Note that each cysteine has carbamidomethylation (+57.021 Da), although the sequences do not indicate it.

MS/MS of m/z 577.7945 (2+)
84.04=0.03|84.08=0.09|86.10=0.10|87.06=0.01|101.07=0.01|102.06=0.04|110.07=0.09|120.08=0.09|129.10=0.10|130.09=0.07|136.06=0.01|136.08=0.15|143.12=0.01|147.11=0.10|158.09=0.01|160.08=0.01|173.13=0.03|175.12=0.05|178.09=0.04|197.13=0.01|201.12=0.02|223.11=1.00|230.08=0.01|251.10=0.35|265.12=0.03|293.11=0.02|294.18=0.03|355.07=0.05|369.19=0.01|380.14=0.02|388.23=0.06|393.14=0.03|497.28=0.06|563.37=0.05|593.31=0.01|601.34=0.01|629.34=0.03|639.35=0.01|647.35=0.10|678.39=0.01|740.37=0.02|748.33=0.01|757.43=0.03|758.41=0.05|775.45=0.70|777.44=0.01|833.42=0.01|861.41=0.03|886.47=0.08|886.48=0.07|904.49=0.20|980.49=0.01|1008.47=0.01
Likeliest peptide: SYEPDRLFK (confidence 0.99)
Elemental formula: C53H79N13O16 | Precursor error: -2.0 ppm | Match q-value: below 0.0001
Peaks accounted for: a2 at 223.11, y6 at 775.45, b2 at 251.10, y7 at 904.49, imm Y at 136.08, y1-H2O at 129.10, imm L/I at 86.10, y1 at 147.11, imm F at 120.08, imm K-NH3 at 84.08, y1-NH3 at 130.09, y7-H2O at 886.48, y6^2+ at 388.23, y4 at 563.37, imm E at 102.06, internal-PDRLF at 629.34, y6-H2O at 757.43, y2 at 294.18, b7 at 861.41, internal-YE-CO at 265.12, imm E-H2O at 84.04, internal-YE at 293.11, b3 at 380.14, a8 at 980.49, b6 at 748.33, b8 at 1008.47, a7 at 833.42, y5 at 678.39, internal-PDR at 369.19

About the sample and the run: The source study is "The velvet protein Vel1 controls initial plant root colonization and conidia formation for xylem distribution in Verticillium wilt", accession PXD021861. The sample is from Verticillium dahliae JR2. Conditions of this sample: strain: JR2; material: mycelium; medium: potato dextrose medium; time: 72 h growth; extract: GFP-Trap affinity pull-down. Digest: trypsin. Measurements were performed with Q Exactive HF as the instrument. These are deconvoluted peaks, so an ion of higher charge, the precursor included, can appear at its 1+ m/z.